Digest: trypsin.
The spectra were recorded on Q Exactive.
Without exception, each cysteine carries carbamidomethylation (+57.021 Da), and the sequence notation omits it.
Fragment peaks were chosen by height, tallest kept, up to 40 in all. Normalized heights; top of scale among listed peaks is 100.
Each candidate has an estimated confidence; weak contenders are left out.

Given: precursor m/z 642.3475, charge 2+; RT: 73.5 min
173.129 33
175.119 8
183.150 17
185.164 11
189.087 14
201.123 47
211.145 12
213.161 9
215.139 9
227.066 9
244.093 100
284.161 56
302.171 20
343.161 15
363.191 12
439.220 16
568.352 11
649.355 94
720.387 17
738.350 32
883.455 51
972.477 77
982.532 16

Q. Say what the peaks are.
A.
439.220  y3
649.355  y5
720.387  y6
883.455  y7
982.532  y8
189.087  b2
302.171  b3
284.161  b3-H2O
183.150  int(PL-CO)
185.164  int(IV-CO)
211.145  int(PL)
213.161  int(IV)
215.139  int(TI)

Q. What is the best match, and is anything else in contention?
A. STIVYAPLYEK
Est. probability: 99%

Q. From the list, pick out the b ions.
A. b2 and b3.

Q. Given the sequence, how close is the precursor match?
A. -0.4 ppm, based on a calculated m/z of 642.3477.